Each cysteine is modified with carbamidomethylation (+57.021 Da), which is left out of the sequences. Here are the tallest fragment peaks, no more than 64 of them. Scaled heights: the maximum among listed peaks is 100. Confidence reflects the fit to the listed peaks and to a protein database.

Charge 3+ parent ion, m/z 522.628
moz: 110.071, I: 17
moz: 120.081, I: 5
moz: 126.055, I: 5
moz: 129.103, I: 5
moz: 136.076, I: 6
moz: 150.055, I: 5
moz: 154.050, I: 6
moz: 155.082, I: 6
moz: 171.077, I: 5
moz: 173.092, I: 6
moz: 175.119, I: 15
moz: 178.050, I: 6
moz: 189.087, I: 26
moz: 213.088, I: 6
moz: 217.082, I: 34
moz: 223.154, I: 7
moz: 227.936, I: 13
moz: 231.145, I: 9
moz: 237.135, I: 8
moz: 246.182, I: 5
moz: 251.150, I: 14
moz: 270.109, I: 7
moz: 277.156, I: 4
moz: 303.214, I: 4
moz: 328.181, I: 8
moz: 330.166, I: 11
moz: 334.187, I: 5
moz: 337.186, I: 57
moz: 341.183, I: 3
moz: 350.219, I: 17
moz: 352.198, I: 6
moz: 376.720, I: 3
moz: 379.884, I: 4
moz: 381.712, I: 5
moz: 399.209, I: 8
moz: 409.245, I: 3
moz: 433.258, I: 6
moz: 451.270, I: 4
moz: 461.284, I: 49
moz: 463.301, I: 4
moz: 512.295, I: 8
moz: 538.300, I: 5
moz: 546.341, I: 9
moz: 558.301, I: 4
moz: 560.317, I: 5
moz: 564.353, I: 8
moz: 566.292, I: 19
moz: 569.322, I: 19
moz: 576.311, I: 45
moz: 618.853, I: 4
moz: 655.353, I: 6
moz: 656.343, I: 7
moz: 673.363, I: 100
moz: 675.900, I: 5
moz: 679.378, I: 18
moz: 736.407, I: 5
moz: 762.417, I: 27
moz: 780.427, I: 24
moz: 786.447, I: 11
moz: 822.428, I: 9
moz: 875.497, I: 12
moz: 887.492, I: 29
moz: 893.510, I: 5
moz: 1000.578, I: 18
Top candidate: SEIVHLTLPDGTKR - 99%
Mods: none | Elemental formula: C68H116N20O22 | Calculated monoisotopic mass: 1564.8573 Da | Share of listed intensity explained: 81% | Neutral mass: 1564.862 Da
Annotation: 110.071 -> H immonium, 175.119 -> y1, 189.087 -> a2, 213.088 -> internal PD, 217.082 -> b2, 223.154 -> internal HL-CO, 231.145 -> y4++, 237.135 -> internal VH, 251.150 -> internal HL, 270.109 -> internal PDG, 303.214 -> y2, 328.181 -> y6-H2O++, 330.166 -> b3, 334.187 -> internal HLT-H2O, 337.186 -> y6++, 350.219 -> internal IVH, 352.198 -> internal HLT, 381.712 -> b7-H2O++, 451.270 -> internal VHLT, 461.284 -> y4, 463.301 -> internal IVHL, 538.300 -> a5, 558.301 -> y5-H2O, 560.317 -> y10-H2O++, 566.292 -> b5, 569.322 -> y10++, 576.311 -> y5, 618.853 -> y11++, 655.353 -> y6-H2O, 673.363 -> y6, 679.378 -> b6, 762.417 -> b7-H2O, 780.427 -> b7, 786.447 -> y7, 875.497 -> b8-H2O, 887.492 -> y8, 893.510 -> b8, 1000.578 -> y9

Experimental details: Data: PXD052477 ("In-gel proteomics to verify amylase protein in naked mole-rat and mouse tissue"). The study covers Mus musculus and Heterocephalus glaber. Protease used: trypsin. Fragmentation: HCD; instrument: Orbitrap Exploris 480.